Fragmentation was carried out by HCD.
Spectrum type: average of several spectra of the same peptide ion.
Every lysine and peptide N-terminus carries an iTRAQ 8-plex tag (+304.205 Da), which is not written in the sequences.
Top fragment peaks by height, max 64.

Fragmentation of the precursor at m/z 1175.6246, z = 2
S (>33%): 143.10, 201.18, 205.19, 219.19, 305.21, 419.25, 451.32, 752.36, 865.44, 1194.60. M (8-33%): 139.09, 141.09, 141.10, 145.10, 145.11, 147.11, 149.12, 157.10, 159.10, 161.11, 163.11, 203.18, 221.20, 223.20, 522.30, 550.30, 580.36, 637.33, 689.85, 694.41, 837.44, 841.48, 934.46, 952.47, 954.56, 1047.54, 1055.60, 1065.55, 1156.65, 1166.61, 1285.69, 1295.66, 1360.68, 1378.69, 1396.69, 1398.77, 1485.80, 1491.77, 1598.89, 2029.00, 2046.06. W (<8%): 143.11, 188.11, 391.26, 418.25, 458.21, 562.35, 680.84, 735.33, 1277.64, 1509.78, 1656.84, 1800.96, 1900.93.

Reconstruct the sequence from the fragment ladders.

The precursor, m/z 1175.6246 with charge state 2+, has neutral mass 2349.235 Da.

The y ladder begins at 19.018 (water plus a proton) and is read from the C-terminus:
y1 451.32: +432.30 = K(+304.21)
y2 580.36: +129.04 = E
y3 694.41: +114.05 = N
y4 841.48: +147.07 = F
y5 954.56: +113.08 = L/I
y6 1055.60: +101.04 = T
y7 1156.65: +101.05 = T
y8 1285.69: +129.04 = E
y9 1398.77: +113.08 = L/I
y10 1485.80: +87.03 = S
y11 1598.89: +113.09 = L/I
y13 1800.96: +202.07 = maybe A + M, or C + V, or D + S; order not shown
MH+ - last y ion: 549.28 = maybe M + N, after taking off the terminal +304.21; order not shown

b-ion series, N-terminus onward, starting at 1.007 (a proton):
b1 419.25: +418.24 = N with the terminal +304.21
b2 550.30: +131.05 = M
b3 637.33: +87.03 = S
b4 752.36: +115.03 = D
b5 865.44: +113.08 = L/I
b6 952.47: +87.03 = S
b7 1065.55: +113.08 = L/I
b8 1194.60: +129.05 = E
b9 1295.66: +101.06 = T
b10 1396.69: +101.03 = T
b11 1509.78: +113.09 = L/I
b12 1656.84: +147.06 = F
MH+ minus water minus the last b ion: 675.39 = residues not identified by this step

The matched sequence, NMSDLSLETTLFNEK, has a theoretical mass of 2349.235 Da. The steps do not tell L from I, so the letters chosen there are not shown by the ladders.

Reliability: secure
Fragment ions: 419.25 [b_1], 752.36 [b_4], 451.32 [y_1], 865.44 [b_5], 1194.60 [b_8], 305.21 [cleaved tag], 952.47 [b_6], 550.30 [b_2], 694.41 [y_3], 841.48 [y_4], 934.46 [b_6-H2O], 580.36 [y_2], 1065.55 [b_7], 522.30 [a_2], 637.33 [b_3], 1295.66 [b_9], 1047.54 [b_7-H2O], 1156.65 [y_7], 954.56 [y_5], 1285.69 [y_8], 1378.69 [b_10-H2O], 1055.60 [y_6], 1491.77 [b_11-H2O], 1485.80 [y_10], 1598.89 [y_11], 1166.61 [prec-H2O++], 1396.69 [b_10], 1398.77 [y_9], 837.44 [a_5], 1656.84 [b_12], 391.26 [a_1], 1509.78 [b_11], 1277.64 [b_9-H2O], 735.33 [b_4-NH3], 562.35 [y_2-H2O], 1800.96 [y_13]